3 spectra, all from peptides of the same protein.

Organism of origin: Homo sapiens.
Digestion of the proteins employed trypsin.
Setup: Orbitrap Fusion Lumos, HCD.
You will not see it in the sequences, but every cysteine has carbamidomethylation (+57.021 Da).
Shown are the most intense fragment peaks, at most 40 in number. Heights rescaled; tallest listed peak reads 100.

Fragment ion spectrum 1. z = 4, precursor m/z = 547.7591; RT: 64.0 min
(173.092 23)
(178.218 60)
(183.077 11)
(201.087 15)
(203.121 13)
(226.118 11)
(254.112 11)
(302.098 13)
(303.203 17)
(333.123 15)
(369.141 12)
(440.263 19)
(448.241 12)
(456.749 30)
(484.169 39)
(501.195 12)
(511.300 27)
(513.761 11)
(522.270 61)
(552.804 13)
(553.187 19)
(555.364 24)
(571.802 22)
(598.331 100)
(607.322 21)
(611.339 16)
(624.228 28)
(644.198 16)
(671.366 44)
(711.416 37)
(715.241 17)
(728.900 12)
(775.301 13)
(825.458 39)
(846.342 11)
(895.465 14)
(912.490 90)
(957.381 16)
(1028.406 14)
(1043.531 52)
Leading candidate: EAADDCAK[GG]AVMSNLSAHGVK [99%]
Assignments:
a2: 173.092
b2-H2O: 183.077
b2: 201.087
b3-H2O: 254.112
int. ADD: 302.098
y3: 303.203
int. MSN: 333.123
b4-H2O: 369.141
y4: 440.263
y9²⁺: 456.749
b5-H2O: 484.169
y5: 511.300
y10-NH3²⁺: 513.761
y10²⁺: 522.270
y11²⁺: 571.802
y6: 598.331
y12²⁺: 607.322
b6-H2O: 644.198
y7: 711.416
b7-H2O: 715.241
y8: 825.458
y9-NH3: 895.465
y9: 912.490
b8-H2O: 957.381
b9-H2O: 1028.406
y10: 1043.531

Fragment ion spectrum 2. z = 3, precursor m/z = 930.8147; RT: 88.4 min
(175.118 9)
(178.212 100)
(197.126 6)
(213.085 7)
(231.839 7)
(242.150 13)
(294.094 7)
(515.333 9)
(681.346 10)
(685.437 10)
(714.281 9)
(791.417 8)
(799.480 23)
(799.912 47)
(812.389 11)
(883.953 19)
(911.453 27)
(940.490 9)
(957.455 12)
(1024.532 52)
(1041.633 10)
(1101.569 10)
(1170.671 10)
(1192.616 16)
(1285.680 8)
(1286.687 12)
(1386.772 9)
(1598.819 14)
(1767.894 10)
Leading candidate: GLMELHMVLPAPDTDEK[GG]NGLNLLR [99%]
Assignments:
y1: 175.118
int. PD: 213.085
y4: 515.333
b6: 681.346
y6: 685.437
y7: 799.480
y13²⁺: 799.912
b7: 812.389
y15²⁺: 883.953
b8: 911.453
y16²⁺: 940.490
b9: 1024.532
y8: 1041.633
y9: 1170.671
b11: 1192.616
y10: 1285.680
y10 M+1: 1286.687
y13: 1598.819

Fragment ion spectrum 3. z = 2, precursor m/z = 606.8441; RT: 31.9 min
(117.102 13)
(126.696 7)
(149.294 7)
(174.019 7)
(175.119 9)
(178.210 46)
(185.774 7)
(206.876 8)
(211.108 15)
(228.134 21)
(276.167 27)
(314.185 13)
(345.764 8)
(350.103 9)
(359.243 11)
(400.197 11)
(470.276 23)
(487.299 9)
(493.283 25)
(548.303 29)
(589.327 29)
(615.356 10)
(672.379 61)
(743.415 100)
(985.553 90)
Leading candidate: VQK[GG]AGQQALR [99%]
Assignments:
y1: 175.119
b2-NH3: 211.108
b2: 228.134
int. K[GG]A: 314.185
y3: 359.243
b3: 470.276
y4: 487.299
y8²⁺: 493.283
y5: 615.356
y6: 672.379
y7: 743.415
y8: 985.553

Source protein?
Stalled ribosome sensor GCN1 (GCN1, Q92616).